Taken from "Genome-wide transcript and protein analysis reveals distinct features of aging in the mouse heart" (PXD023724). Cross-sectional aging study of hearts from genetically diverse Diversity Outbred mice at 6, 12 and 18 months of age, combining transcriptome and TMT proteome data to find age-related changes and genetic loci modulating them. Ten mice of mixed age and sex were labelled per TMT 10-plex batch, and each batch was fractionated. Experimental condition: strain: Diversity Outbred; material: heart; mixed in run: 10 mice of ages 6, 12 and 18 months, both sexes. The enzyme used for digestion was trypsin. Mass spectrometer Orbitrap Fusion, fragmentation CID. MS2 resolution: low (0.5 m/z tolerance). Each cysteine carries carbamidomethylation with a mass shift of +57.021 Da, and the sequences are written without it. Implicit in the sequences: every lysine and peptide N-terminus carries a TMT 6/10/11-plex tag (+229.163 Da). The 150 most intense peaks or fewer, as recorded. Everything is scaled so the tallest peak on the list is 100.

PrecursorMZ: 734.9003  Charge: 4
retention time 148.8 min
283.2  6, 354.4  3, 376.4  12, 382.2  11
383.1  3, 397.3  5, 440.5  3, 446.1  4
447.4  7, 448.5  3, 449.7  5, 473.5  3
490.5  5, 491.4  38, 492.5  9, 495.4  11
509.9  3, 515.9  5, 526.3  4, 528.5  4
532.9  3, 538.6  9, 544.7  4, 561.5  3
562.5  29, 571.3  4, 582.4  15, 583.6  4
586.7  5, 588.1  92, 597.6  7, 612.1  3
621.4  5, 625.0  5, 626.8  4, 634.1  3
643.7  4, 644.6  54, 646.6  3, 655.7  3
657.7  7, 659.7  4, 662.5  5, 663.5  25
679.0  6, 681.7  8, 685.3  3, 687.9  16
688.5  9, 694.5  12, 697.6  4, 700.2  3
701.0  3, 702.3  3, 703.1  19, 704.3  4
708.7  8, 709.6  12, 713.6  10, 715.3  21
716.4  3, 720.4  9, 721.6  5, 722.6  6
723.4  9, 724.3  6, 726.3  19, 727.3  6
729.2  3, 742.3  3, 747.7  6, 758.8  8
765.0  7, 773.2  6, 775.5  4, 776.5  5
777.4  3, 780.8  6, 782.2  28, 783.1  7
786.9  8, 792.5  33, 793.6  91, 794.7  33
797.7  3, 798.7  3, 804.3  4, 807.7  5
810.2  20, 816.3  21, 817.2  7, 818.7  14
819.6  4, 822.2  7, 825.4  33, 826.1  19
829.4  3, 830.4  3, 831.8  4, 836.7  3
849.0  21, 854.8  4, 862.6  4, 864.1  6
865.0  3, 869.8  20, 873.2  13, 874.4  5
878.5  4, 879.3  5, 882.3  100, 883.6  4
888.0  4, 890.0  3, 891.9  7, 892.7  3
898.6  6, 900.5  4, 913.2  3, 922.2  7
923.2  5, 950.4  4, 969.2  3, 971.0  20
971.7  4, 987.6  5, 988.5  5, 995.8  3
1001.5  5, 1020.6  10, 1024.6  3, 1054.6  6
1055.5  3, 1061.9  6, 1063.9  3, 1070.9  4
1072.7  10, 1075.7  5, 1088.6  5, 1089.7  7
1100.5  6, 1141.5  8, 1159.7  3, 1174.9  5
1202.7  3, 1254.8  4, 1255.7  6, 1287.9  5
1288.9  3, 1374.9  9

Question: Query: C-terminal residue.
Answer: K = lysine.

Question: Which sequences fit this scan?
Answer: FFVAVPGQVISPQSSSGGADLTADK
Confidence: almost certain

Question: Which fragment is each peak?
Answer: 376.4 -> y1 +K; 491.4 -> y2 +D; 562.5 -> y3 +A; 663.5 -> y4 +T; 582.4 -> y10^2; 782.2 -> y14^2; 825.4 -> y15^2 +S; 882.3 -> y16^2 +I; 1072.7 -> y20^2; 694.5 -> b4; 793.6 -> b5 +V; 1075.7 -> b8 +PGQ; 1174.9 -> b9 +V; 588.1 -> b9^2; 1287.9 -> b10 +I; 644.6 -> b10^2; 1374.9 -> b11 +S; 873.2 -> y16-H2O^2; 492.5 -> y2+i; 794.7 -> b5+i; 1288.9 -> b10+i